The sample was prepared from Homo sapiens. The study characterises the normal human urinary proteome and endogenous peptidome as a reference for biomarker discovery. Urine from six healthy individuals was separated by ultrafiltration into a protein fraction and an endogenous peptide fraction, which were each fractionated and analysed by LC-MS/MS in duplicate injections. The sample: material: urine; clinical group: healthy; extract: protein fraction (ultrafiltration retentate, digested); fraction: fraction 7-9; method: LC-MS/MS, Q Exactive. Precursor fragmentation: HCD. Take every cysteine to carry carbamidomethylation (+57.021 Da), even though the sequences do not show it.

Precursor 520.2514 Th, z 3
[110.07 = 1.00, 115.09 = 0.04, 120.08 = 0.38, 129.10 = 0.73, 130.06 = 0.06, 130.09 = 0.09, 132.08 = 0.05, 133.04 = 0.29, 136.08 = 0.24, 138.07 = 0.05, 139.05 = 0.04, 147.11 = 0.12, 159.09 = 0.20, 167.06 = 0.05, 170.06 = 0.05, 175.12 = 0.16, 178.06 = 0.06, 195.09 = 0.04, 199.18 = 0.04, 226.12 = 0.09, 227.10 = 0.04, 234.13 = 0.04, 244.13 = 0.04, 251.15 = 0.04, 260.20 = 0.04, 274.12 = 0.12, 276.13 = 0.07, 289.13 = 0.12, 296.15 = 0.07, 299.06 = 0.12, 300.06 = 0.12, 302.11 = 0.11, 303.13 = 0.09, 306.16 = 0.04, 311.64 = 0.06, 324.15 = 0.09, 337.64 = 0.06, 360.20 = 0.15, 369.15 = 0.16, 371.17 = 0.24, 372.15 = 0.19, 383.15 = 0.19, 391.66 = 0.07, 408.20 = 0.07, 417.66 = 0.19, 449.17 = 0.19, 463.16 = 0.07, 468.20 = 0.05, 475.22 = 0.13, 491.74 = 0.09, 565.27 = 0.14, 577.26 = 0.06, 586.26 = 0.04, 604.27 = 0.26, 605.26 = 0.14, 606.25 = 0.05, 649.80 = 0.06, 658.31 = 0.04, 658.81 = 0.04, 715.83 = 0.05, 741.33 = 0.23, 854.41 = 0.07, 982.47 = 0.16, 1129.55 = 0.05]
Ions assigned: 175.12: y1, 360.20: y3, 475.22: y4, 604.27: y5, 741.33: y6, 371.17: y6++, 854.41: y7, 982.47: y9, 491.74: y9++, 1129.55: y10, 565.27: y10++, 658.31: y11++, 244.13: b2, 586.26: y5-H2O, 649.80: y11-NH3++, 226.12: b2-H2O, 227.10: b2-NH3, 251.15: int. LH, 274.12: int. DW-CO, 276.13: int. FGA, 302.11: int. DW, 110.07: imm. H, 120.08: imm. F, 159.09: imm. W, 658.81: y11++ isotope
Candidates, best first: {"KDWFGALHEDANR": "near certain"}
Mods: none
Matched intensity: 48%
Backbone bonds with an ion: 9 of 12
From protein: Testican-1 (SPOCK1, Q08629)
Position in protein: 211-223
Protein's organism: Homo sapiens
Precursor neutral mass: 1557.732 Da
Residues whose order the peaks leave open: K1-D2, G5-A6, A11-N12